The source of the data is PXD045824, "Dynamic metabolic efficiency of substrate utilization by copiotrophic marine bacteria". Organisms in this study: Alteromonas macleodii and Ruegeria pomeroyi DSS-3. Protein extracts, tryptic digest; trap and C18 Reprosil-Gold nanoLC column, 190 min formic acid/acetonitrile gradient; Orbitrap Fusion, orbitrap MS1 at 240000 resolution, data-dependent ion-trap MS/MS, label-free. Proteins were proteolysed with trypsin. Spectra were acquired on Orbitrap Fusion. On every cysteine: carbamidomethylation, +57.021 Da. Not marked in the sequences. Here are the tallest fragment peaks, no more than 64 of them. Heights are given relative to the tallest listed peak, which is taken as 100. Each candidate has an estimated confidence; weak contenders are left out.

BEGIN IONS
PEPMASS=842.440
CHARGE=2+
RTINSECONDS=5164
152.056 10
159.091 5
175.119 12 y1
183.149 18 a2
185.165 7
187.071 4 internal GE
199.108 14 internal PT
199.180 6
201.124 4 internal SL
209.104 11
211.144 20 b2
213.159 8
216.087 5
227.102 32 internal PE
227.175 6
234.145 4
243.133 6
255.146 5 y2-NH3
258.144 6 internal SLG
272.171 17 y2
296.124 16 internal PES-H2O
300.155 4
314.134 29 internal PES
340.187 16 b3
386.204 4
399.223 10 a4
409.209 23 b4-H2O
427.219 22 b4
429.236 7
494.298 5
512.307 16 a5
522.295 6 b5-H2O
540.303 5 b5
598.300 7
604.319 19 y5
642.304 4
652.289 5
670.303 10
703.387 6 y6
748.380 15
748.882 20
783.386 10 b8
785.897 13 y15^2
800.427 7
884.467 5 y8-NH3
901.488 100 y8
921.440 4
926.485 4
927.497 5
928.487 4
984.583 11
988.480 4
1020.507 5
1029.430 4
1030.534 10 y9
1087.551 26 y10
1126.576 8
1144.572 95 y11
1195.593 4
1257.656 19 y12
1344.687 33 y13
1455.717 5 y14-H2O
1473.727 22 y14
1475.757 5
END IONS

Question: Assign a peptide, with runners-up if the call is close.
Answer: LPESLGGEPTVGFQPR (firm)

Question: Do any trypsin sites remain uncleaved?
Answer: Count: 0.

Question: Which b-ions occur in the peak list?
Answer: b2, b3, b4, b5 and b8.

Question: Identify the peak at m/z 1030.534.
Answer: m/z 1030.534 corresponds to y9, i.e. the last 9 residues (EPTVGFQPR), charge 1+.

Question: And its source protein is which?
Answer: LexA repressor (lexA, Q5LRH4, Ruegeria pomeroyi), residues 69 to 84.